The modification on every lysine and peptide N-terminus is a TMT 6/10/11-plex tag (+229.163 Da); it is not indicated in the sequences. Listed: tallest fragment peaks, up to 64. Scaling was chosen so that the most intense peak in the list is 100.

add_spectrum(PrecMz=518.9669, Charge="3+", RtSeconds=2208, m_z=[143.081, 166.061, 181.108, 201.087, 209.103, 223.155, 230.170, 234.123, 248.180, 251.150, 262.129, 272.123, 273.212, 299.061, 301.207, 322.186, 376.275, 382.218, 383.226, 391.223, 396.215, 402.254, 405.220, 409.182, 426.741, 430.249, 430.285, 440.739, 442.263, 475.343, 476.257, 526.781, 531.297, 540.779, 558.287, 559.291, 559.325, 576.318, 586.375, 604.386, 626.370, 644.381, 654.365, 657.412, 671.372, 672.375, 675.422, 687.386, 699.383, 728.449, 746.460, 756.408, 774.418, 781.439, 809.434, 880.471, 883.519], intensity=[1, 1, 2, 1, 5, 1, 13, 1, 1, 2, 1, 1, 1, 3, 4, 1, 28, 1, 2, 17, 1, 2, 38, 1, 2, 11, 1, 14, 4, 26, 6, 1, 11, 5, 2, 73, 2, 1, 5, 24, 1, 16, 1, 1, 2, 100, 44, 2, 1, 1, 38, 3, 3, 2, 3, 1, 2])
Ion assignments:
| m/z | ion |
|---|---|
| 143.081 | internal-AA |
| 181.108 | internal-HA-CO |
| 201.087 | internal-AE |
| 209.103 | internal-HA |
| 223.155 | internal-LH-CO |
| 230.170 | cleaved tag |
| 251.150 | internal-LH |
| 272.123 | internal-AAE |
| 273.212 | a1 |
| 301.207 | b1 |
| 322.186 | internal-LHA |
| 376.275 | y1 |
| 396.215 | b5-H2O 2+ |
| 402.254 | a2 |
| 405.220 | b5 2+ |
| 409.182 | internal-HAAE |
| 430.249 | b2 |
| 440.739 | b6 2+ |
| 442.263 | y6 2+ |
| 475.343 | y2 |
| 476.257 | b7 2+ |
| 531.297 | a3 |
| 540.779 | b8 2+ |
| 559.291 | b3 |
| 586.375 | y3-H2O |
| 604.386 | y3 |
| 644.381 | a4 |
| 654.365 | b4-H2O |
| 657.412 | y4-H2O |
| 672.375 | b4 |
| 675.422 | y4 |
| 728.449 | y5-H2O |
| 746.460 | y5 |
| 781.439 | a5 |
| 809.434 | b5 |
| 880.471 | b6 |
| 883.519 | y6 |
Ranked matches:
#1 AEELHAAEVK (0.99)
PTMs: only the fixed ones; Calculated monoisotopic mass: 1553.8819 Da; Matched intensity: 91%; Backbone bonds with an ion: 9 of 9; Neutral mass: 1553.879 Da; Order taken from the database: none

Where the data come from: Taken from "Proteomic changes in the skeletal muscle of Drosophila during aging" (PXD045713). In terms of species, the sample is from Drosophila melanogaster. Digestion: trypsin. Fragmentation: HCD; instrument: Orbitrap Fusion.